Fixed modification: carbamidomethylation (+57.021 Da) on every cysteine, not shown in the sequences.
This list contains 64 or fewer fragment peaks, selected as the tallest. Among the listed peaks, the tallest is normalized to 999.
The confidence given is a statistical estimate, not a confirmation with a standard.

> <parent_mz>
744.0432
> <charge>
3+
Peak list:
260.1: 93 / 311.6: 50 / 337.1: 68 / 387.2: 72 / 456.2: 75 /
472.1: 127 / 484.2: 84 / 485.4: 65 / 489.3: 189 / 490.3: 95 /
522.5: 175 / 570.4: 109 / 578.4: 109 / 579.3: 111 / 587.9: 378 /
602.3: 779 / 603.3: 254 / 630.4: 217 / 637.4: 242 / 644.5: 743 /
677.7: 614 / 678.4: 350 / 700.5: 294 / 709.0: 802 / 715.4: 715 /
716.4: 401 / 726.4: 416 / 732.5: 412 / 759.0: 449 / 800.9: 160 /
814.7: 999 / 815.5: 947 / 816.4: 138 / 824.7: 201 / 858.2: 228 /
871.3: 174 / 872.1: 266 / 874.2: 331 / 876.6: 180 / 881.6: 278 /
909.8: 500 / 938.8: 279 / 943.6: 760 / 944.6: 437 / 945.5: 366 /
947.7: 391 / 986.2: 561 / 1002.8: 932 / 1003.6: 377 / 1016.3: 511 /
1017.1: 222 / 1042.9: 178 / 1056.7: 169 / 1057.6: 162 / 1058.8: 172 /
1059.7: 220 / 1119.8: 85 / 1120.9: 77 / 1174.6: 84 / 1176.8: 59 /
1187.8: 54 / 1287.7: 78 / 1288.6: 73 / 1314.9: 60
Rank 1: AQHFNSKDDMIEVLINDLK
Match probability: 99%
Chemical formula: C97H156N26O32S | Monoisotopic mass: 2229.1100 Da | Mass error: -1.0 ppm | Intensity explained: 53% | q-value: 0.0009 | Precursor neutral mass: 2229.108 Da
Assigned peaks: 260.1 (y(2)) | 489.3 (y(4)) | 602.3 (y(5)) | 715.4 (y(6)) | 814.7 (y(7)) | 943.6 (y(8)) | 1056.7 (y(9)) | 1187.8 (y(10)) | 874.2 (y(15)++) | 947.7 (y(16)++) | 1016.3 (y(17)++) | 677.7 (y(17)+++) | 337.1 (b(3)) | 484.2 (b(4)) | 522.5 (b(9)++) | 1174.6 (b(10)) | 587.9 (b(10)++) | 1287.7 (b(11)) | 644.5 (b(11)++) | 709.0 (b(12)++) | 871.3 (b(15)++) | 986.2 (b(17)++) | 1042.9 (b(18)++) | 456.2 (a(4)) | 603.3 (y(5) isotope) | 716.4 (y(6) isotope) | 944.6 (y(8) isotope) | 1288.6 (b(11) isotope)

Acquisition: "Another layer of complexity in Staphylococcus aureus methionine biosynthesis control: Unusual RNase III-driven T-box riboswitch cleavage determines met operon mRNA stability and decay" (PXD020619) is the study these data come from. The sample originates from Staphylococcus aureus subsp. aureus str. Newman. The sample: strain: Newman; material: cells; medium: chemically defined medium without methionine; treatment: methionine addition after methionine deprivation; dose: 10 mM methionine. Protease: trypsin. Fragment tolerance: 0.5 m/z.